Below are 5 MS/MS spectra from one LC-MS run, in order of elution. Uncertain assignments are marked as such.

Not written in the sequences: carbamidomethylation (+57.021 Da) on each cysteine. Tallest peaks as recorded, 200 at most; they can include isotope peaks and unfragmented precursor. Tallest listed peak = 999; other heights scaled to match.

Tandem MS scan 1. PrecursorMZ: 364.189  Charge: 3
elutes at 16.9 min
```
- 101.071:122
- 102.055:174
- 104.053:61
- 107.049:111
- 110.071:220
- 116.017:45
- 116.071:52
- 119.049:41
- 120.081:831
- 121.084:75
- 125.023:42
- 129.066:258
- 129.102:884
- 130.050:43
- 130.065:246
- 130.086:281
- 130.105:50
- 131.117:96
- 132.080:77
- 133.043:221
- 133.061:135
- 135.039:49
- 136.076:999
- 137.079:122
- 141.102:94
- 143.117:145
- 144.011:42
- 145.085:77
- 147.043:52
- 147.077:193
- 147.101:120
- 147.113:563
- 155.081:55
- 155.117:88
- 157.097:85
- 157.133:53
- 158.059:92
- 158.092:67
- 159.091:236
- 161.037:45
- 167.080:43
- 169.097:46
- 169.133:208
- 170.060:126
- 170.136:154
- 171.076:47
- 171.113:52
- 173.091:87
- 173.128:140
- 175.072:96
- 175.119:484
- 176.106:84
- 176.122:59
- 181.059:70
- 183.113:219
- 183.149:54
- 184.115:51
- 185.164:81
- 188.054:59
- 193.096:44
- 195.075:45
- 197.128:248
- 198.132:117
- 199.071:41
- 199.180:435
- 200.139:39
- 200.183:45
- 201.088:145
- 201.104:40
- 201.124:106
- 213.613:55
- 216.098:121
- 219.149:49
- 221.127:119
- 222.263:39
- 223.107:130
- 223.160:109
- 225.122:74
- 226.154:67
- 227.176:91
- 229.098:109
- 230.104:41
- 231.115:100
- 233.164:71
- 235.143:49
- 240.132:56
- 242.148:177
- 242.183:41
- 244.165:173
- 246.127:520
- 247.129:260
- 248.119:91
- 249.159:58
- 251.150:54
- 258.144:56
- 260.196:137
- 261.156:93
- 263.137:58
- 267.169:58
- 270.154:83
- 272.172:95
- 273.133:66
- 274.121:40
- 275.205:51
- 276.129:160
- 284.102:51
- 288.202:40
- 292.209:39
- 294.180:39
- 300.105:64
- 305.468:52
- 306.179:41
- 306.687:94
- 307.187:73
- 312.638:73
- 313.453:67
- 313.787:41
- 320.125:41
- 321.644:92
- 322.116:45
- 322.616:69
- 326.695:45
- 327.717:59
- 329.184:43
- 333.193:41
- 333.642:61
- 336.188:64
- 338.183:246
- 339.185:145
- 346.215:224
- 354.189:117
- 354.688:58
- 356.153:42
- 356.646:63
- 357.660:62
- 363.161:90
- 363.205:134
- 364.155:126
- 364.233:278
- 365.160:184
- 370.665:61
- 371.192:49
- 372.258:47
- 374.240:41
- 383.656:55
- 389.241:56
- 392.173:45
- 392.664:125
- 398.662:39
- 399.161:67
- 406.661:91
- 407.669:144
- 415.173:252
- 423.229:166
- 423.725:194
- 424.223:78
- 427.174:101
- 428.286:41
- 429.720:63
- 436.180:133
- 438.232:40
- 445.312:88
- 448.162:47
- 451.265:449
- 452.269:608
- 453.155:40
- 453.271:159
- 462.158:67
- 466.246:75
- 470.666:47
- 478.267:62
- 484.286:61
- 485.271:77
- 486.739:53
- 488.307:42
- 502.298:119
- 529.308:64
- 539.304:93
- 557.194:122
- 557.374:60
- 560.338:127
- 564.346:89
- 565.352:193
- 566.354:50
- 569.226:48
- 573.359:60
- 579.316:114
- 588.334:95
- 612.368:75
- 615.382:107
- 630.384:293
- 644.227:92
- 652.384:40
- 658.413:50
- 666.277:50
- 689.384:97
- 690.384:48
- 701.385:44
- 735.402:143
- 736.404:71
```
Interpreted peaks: y1 +K = 147.113, y2 +K = 275.205, y4 +GL = 445.312, y4++ = 223.160, y5 +D = 560.338, y6 +E = 689.384, y7++ +W = 438.232, b2 +TN = 216.098, y1-H2O = 129.102, y1-NH3 = 130.086, y4-NH3 = 428.286, y6-H2O++ = 336.188, y7-NH3++ = 429.720, y8-NH3++ = 486.739, b2-NH3 = 199.071, imm(E) = 102.055, imm(W) = 159.091, y6 isotope = 690.384
Shortlist: {"TNWEDGLKK": 0.90}
Matched intensity: 13%; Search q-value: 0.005

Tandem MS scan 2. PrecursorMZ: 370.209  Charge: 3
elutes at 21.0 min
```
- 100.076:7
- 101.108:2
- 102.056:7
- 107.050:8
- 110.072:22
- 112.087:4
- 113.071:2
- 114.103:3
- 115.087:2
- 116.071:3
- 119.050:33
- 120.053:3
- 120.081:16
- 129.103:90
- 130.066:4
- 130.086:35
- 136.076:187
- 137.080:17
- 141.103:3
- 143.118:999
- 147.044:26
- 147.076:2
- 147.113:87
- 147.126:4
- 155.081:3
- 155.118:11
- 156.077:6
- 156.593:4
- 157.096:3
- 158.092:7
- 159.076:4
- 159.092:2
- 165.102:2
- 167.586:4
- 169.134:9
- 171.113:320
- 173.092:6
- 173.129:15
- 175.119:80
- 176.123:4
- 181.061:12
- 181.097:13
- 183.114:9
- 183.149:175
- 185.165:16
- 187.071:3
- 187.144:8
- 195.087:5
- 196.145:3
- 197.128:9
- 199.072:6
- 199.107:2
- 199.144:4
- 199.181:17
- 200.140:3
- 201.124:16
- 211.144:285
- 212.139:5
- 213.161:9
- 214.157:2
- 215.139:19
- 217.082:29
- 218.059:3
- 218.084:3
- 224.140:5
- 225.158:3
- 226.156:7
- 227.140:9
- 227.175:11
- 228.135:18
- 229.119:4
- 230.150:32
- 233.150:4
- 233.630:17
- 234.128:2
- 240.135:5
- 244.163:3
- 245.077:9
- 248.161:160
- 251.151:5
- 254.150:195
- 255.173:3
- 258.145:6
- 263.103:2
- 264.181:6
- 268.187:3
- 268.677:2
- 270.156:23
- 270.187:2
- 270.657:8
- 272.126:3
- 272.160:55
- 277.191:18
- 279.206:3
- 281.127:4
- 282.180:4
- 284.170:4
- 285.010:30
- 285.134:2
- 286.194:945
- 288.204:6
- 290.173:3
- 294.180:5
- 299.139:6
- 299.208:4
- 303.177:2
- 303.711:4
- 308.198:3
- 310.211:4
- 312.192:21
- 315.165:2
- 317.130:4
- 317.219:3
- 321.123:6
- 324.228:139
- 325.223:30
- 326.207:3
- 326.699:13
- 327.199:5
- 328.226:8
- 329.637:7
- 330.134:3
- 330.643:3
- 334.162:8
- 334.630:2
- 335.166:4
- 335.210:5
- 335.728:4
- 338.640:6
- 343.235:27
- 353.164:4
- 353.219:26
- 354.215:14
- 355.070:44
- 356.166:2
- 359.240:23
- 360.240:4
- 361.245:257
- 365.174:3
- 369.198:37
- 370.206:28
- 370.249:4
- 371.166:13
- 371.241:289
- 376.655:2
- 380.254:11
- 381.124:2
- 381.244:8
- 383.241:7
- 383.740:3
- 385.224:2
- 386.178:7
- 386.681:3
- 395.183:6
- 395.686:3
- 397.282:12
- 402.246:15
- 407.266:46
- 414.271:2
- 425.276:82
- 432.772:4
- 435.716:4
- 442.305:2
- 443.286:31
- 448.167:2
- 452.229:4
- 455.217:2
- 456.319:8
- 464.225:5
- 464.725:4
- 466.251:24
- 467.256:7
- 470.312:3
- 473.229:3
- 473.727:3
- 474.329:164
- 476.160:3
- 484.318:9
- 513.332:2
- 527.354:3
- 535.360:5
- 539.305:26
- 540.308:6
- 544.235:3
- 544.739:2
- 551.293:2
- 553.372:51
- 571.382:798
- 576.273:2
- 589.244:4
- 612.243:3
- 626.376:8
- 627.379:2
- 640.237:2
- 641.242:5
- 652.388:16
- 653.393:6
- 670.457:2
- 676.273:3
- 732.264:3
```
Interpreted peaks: y1 +R = 175.119, y2 +I = 288.204, y3 +N = 402.246, y4 +H = 539.305, y4++ = 270.156, y5 +I = 652.388, y5++ = 326.699, y6++ +I = 383.241, y7++ +V = 432.772, b2 +DE = 245.077, y1-NH3 = 158.092, y3-NH3 = 385.224, a2 = 217.082, parent+++ = 370.206, imm(E) = 102.056, imm(H) = 110.072, imm(R-NH3) = 112.087, y1 isotope = 176.123, a2 isotope = 218.084, y4++ isotope = 270.657, y5++ isotope = 327.199, y6++ isotope = 383.740, y4 isotope = 540.308, y5 isotope = 653.393
Shortlist: {"DEVIIHNIR": 0.65, "EEVVIHNIR": 0.25}
The evidence is split between these peptides.

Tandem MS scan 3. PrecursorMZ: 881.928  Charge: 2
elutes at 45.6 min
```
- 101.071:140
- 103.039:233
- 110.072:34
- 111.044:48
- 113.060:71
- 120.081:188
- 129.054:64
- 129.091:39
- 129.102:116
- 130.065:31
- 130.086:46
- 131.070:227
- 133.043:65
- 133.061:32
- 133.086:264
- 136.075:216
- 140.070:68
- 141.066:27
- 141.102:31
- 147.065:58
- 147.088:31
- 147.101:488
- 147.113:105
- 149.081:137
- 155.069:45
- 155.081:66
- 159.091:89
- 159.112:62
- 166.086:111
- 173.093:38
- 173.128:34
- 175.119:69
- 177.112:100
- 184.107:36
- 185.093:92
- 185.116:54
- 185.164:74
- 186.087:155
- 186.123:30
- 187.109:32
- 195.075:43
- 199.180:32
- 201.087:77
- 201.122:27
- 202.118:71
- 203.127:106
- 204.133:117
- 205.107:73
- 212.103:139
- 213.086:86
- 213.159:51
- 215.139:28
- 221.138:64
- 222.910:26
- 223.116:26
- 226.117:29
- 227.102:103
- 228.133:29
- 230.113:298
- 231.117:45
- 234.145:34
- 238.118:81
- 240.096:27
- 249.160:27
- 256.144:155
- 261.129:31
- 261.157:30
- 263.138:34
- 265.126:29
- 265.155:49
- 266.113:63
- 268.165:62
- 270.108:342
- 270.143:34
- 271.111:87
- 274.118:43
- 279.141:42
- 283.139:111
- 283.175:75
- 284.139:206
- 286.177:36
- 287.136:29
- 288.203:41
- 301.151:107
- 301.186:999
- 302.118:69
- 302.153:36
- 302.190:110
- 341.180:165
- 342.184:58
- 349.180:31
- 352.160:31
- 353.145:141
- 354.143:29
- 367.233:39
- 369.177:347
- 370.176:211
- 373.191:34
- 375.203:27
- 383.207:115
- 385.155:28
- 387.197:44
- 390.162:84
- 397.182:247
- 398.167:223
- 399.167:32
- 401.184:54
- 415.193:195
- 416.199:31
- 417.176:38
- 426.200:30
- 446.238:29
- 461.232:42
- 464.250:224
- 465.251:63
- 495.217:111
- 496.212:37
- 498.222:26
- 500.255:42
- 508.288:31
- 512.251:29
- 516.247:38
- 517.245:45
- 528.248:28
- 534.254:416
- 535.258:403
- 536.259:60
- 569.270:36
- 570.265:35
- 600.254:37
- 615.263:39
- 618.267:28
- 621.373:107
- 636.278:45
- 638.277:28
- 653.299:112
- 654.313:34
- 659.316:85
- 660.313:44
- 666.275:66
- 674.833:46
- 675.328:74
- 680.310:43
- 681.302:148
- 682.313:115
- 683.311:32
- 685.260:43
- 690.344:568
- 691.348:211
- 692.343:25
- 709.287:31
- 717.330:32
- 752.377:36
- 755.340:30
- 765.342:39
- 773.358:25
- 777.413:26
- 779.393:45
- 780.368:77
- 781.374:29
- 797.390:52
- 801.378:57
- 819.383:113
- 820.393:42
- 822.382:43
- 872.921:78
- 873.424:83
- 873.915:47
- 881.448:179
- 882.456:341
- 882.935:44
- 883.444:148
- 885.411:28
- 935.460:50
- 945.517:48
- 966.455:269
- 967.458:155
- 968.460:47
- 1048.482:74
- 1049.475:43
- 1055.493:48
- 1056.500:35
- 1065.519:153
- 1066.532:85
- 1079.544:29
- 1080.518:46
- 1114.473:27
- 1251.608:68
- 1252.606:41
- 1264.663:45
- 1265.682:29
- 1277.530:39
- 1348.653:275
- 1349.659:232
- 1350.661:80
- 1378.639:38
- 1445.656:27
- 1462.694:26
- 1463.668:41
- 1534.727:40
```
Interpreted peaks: y1 +K = 147.113, y2 +G = 204.133, y3 +P = 301.186, y4 +Y = 464.250, y6 +PE = 690.344, y7 +E = 819.383, y8 +F = 966.455, y9 +V = 1065.519, y10 +W = 1251.608, y11 +P = 1348.653, y11++ = 674.833, y12 +N = 1462.694, b2 +QT = 230.113, b3 +A = 301.151, b4 +N = 415.193, b7 +PWV = 797.390, y1-H2O = 129.102, y1-NH3 = 130.086, y2-H2O = 186.123, y2-NH3 = 187.109, y3-H2O = 283.175, y4-H2O = 446.238, y7-H2O = 801.378, b2-H2O = 212.103, b2-NH3 = 213.086, b3-H2O = 283.139, b4-H2O = 397.182, b4-NH3 = 398.167, b5-NH3 = 495.217, b6-H2O = 680.310, b6-NH3 = 681.302, b7-NH3 = 780.368, b9-H2O = 1055.493, a1 = 101.071, a2 = 202.118, a4 = 387.197, parent-H2O++ = 872.921, internal PG = 155.081, internal TA = 173.093, internal AN = 186.087, internal EP = 227.102, internal PW-CO = 256.144, internal PW = 284.139, internal TAN = 287.136, internal PWV = 383.207, internal PEY = 390.162, internal PWVFE = 659.316, imm(F) = 120.081, imm(Y) = 136.075, imm(W) = 159.091, b2 isotope = 231.117, b3 isotope = 302.153, y3 isotope = 302.190, b4-NH3 isotope = 399.167, b4 isotope = 416.199, y4 isotope = 465.251, y11++ isotope = 675.328, y6 isotope = 691.348, b7-NH3 isotope = 781.374, y7 isotope = 820.393, parent-H2O++ isotope = 873.424, y8 isotope = 967.458, y8 2nd isotope = 968.460, b9-H2O isotope = 1056.500, y10 isotope = 1252.606, y11 isotope = 1349.659, y11 2nd isotope = 1350.661
Shortlist: {"QTANPWVFEPEYPGK": 0.99}
Matched intensity: 47%; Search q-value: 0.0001

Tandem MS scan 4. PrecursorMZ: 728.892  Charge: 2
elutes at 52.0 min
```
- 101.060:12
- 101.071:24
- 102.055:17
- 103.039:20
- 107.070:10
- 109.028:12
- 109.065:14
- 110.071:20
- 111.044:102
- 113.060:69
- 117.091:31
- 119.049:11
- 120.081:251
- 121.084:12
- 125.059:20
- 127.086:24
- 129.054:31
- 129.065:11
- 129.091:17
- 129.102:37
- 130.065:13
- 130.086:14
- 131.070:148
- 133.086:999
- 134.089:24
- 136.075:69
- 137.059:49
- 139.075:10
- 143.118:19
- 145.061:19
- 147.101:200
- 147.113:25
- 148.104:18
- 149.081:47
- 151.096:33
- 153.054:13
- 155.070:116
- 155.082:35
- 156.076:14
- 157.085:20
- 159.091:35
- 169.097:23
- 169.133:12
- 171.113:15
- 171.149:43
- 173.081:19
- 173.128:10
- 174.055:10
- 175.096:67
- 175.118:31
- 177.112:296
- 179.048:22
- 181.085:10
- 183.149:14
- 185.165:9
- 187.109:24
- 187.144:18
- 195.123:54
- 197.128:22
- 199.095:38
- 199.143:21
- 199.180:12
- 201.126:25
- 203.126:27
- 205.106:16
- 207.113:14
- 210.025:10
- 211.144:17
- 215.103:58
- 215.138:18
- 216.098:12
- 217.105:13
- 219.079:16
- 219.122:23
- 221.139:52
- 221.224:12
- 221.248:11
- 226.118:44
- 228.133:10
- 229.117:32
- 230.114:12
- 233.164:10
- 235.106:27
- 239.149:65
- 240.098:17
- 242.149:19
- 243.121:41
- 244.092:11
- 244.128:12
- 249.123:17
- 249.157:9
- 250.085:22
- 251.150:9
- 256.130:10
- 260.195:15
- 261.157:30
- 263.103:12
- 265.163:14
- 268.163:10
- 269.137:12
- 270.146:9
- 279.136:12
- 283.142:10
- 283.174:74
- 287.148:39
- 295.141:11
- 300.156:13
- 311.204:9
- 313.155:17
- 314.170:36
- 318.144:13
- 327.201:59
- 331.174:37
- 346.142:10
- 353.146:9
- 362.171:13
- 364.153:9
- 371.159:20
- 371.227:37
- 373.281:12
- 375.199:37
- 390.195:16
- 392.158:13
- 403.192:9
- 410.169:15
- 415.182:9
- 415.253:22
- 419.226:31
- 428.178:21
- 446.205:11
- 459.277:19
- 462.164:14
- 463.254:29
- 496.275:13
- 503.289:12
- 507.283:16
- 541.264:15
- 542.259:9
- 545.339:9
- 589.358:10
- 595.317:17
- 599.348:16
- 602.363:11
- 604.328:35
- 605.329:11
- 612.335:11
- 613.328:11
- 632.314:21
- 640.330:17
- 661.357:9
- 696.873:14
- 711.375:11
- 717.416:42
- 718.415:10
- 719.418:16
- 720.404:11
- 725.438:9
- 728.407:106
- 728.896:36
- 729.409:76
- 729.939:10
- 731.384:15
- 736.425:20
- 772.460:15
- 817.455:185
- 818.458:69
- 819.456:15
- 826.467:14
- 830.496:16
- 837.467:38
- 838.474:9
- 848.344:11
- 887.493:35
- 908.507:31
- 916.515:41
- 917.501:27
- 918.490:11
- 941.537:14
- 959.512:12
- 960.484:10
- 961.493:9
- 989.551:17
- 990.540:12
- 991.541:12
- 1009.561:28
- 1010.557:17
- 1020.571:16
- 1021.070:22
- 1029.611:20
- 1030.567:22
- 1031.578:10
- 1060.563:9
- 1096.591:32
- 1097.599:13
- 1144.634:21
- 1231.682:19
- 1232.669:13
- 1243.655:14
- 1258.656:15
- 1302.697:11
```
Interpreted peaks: y1 +R = 175.118, y6 = 720.404, y7 +P = 817.455, y8 +V = 916.515, y9 +L = 1029.611, y10 +D = 1144.634, y11 +S = 1231.682, y12 +A = 1302.697, b2 +GP = 155.082, b3 +A = 226.118, b4 +S = 313.155, b5 +D = 428.178, b6 +L = 541.264, b7 +V = 640.330, b11 = 1096.591, b4-H2O = 295.141, b5-H2O = 410.169, a2 = 127.086, a7 = 612.335, parent++ = 728.896, imm(E) = 102.055, imm(F) = 120.081, imm(F) isotope = 121.084, y7 isotope = 818.458, y7 2nd isotope = 819.456, b11 isotope = 1097.599
Shortlist: {"GPASDLVPVLFGER": 0.99}
Matched intensity: 15%; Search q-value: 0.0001
Another precursor seems to contribute: VVDLADIVANNWK/2 at m/z 728.89, with y1 = 147.113, b2 = 199.143, b3 = 314.170, y5 = 632.314, y6 = 731.384, b10 = 1010.557

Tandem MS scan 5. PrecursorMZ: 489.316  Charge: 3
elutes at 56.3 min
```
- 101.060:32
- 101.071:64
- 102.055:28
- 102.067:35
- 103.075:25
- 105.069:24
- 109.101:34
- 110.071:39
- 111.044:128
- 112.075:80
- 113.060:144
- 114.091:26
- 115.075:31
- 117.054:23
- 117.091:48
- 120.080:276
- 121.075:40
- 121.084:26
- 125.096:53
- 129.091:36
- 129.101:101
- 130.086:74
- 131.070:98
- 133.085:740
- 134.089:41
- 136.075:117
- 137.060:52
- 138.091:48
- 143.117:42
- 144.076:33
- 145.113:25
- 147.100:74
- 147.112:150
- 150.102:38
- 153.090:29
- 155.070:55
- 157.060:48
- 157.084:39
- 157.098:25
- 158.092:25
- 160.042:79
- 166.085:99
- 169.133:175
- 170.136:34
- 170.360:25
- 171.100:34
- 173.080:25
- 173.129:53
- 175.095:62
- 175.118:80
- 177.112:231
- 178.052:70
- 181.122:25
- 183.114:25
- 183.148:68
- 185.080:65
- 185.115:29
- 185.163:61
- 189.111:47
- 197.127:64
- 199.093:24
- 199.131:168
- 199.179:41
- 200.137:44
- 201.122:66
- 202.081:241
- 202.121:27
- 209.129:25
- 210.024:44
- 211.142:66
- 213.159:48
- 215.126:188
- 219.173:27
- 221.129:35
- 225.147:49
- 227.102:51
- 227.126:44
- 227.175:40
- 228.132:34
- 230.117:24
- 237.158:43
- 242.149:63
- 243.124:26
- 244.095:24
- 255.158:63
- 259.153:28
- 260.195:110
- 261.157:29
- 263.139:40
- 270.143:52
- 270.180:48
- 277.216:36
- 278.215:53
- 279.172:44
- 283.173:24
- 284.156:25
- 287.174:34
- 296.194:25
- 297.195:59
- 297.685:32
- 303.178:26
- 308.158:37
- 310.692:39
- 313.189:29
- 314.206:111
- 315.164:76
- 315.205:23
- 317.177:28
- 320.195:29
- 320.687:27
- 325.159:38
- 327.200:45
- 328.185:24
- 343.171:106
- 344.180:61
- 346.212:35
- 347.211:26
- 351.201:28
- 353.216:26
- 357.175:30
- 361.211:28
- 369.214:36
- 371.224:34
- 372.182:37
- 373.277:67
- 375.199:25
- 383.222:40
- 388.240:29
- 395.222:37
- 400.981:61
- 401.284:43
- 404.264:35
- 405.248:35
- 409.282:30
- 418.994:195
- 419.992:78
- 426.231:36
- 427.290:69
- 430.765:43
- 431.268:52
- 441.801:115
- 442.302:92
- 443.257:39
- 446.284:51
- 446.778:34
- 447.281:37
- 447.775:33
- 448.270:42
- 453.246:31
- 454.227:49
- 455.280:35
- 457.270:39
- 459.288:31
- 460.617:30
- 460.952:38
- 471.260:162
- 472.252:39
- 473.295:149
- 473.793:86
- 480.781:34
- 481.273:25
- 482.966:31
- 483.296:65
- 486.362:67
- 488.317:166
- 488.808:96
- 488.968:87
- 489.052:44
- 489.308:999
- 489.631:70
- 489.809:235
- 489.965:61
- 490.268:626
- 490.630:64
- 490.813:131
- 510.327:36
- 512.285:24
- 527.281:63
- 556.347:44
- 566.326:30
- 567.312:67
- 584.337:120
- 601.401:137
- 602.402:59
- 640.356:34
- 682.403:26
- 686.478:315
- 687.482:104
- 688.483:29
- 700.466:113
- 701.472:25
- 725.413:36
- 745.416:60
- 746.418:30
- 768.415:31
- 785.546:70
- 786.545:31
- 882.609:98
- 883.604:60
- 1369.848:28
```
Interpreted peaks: y1 +K = 147.112, y2 +L = 260.195, y3 +L = 373.277, y4 +L = 486.362, y6 +SL = 686.478, y7 +V = 785.546, y8++ +P = 441.801, b2 +SN = 202.081, b3 +I = 315.164, b5 +VG = 471.260, b6 +L = 584.337, y1-H2O = 129.101, y1-NH3 = 130.086, b5-H2O = 453.246, b5-NH3 = 454.227, b6-H2O = 566.326, b6-NH3 = 567.312, a3 = 287.174, a5 = 443.257, internal IVG = 270.180, internal PVS = 284.156, internal SLL-H2O = 296.194, internal SLL = 314.206, internal NIV = 327.200, internal SLLL = 427.290, internal PVSLL = 510.327, y8++ isotope = 442.302, y6 isotope = 687.482, y6 2nd isotope = 688.483, y7 isotope = 786.545
Shortlist: {"SNIVGLPVSLLLLK": 0.99}
Matched intensity: 18%; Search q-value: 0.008

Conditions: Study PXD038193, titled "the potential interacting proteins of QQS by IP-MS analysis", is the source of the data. Sample: Arabidopsis thaliana. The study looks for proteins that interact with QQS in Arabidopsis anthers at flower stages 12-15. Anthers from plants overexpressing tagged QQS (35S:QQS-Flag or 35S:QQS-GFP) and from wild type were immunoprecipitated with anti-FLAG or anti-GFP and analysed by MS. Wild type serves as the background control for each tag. Sample conditions: material: anthers; time: flower stage 12-15; genotype: QQS overexpression (35S:QQS-GFP); extract: anti-GFP immunoprecipitation. Peptides were generated by digestion with trypsin. Fragmentation was carried out by HCD, with LTQ as the instrument.